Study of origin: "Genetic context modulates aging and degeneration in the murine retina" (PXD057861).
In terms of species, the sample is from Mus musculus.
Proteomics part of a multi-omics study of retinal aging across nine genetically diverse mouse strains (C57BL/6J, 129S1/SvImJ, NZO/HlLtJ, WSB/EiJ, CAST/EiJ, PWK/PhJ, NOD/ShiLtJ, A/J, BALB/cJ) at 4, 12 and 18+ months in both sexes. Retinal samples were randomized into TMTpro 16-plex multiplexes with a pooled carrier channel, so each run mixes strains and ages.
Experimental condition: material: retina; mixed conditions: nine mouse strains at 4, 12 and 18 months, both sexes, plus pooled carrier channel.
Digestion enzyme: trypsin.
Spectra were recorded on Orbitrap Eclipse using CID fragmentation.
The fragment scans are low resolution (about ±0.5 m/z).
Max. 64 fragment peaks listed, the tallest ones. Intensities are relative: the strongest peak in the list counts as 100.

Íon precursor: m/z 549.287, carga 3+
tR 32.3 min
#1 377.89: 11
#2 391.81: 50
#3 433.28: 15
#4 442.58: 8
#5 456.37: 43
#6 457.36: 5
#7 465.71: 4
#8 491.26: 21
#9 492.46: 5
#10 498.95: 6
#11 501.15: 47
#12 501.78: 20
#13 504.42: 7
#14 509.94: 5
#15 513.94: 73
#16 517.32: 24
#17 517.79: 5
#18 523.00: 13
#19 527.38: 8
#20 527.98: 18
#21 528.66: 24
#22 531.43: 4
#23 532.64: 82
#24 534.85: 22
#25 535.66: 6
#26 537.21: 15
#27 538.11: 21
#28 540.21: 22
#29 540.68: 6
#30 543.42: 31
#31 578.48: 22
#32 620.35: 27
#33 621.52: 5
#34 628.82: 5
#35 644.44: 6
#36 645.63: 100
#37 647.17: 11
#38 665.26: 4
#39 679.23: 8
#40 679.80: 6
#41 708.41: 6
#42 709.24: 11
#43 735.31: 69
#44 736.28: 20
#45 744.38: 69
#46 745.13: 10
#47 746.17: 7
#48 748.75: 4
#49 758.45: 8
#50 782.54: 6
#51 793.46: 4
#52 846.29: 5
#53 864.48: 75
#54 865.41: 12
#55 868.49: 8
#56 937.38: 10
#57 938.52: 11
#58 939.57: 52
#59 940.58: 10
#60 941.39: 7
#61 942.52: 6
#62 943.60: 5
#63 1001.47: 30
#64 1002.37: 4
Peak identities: y4 491.26; y5 +E 620.35; y6 +D 735.31; y7 +E 864.48; y8 +H 1001.47; y8 2+ 501.15; b1 +(+304.21)-Q 433.28; b4 +VLH 782.54; b4 2+ 391.81; b5 2+ +E 456.37; b6 2+ +D 513.94; b7 2+ +E 578.48; b8 2+ +T 628.82; a2 504.42; parent-H2O 3+ 543.42; y4 isotope 492.46; y5 isotope 621.52; y6 isotope 736.28; y7 isotope 865.41; y8 isotope 1002.37
Best match: (+304.21)-QVLHEDETTNR [0.99]
Elemental formula: C62[13C]7H113N19[15N]2O25
Calculated monoisotopic mass: 1644.8392 Da
Share of listed intensity explained: 45%
Bonds covered: 7 of 10
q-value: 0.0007
From protein: Guanine nucleotide-binding protein G(o) subunit alpha (Gnao1, P18872)
Taxon: Mus musculus
Observed mass: 1644.839 Da
Order not fixed by the main ion series: V2-L3, T9-R11